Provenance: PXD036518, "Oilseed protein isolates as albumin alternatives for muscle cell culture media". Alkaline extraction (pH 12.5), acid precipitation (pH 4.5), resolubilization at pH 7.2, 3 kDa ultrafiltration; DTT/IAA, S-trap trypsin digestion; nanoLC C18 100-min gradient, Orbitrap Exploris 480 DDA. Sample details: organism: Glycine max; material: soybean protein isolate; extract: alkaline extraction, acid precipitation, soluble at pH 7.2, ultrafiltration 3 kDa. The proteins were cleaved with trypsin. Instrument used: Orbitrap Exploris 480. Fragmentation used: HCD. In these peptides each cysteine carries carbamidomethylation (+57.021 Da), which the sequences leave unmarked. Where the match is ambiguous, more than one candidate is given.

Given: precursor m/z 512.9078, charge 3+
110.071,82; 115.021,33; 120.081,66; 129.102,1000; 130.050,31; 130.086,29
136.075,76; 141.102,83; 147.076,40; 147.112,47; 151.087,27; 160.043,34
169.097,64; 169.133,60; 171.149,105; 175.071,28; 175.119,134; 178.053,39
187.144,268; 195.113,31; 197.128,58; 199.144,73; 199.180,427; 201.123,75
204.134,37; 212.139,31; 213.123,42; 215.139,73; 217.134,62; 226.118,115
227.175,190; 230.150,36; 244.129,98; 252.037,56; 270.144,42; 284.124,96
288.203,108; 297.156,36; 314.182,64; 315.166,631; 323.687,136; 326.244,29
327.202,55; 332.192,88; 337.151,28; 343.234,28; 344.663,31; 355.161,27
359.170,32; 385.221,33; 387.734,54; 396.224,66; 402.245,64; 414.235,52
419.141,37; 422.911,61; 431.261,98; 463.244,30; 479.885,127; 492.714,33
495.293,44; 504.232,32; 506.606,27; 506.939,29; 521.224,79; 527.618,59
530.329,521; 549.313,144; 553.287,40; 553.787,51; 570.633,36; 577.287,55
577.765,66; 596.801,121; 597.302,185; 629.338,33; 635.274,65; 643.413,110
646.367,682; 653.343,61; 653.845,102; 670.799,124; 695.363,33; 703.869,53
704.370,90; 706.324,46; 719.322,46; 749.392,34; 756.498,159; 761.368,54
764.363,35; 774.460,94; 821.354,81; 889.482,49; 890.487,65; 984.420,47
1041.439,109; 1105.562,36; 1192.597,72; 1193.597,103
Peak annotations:
136.075 → Imm-Y
169.133 → a2+
175.119 → y1+
197.128 → b2+
344.663 → y5-H2O++
463.244 → y3+
479.885 → y12+++
492.714 → y7++
521.224 → y8++
577.287 → y4+
577.765 → y9++
635.274 → y10++
670.799 → y11++
706.324 → y5+
719.322 → y12++
821.354 → y6+
984.420 → y7+
1041.439 → y8+
Peptide: VPADLGYDENCKR
How sure: 90%
Alternative assignments: nothing close
Mods: only the fixed ones
Formula: C64H101N19O23S
Matched intensity: 13%
Cleavages seen: 11 of 12
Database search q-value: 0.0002
Measured neutral mass: 1535.702 Da
Order not fixed by the main ion series: C11-K12